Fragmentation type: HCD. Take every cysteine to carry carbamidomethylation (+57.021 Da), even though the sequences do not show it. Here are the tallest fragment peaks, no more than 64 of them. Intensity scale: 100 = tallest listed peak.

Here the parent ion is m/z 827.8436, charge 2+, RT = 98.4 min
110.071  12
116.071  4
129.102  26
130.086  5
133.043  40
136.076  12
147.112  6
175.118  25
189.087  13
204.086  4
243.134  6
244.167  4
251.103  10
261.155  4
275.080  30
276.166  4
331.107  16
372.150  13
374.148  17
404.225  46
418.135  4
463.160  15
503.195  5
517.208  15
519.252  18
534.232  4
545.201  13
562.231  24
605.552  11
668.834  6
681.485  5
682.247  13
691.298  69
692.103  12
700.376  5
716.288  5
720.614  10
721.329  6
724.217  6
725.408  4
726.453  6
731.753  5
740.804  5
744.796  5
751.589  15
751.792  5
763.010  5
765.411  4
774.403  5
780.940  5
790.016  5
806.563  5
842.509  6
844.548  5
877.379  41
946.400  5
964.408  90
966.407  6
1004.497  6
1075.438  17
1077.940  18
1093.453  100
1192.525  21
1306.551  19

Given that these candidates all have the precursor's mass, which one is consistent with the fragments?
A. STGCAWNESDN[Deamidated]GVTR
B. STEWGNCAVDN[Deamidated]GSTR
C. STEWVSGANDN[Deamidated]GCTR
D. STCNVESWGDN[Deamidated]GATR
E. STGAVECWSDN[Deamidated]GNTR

D fits best.

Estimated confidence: firm, 99%
What each peak is:
133.043: Imm-C(cam)
175.118: y1
189.087: b2
275.080: CN internal
276.166: y2
331.107: b3-H2O
374.148: CNV internal
404.225: y4
463.160: b4
503.195: CNVE internal
519.252: y5
534.232: a5
545.201: b5-NH3
562.231: b5
691.298: y7
877.379: y8
946.400: y9-H2O
964.408: y9
1075.438: y10-H2O
1093.453: y10
1192.525: y11
1306.551: y12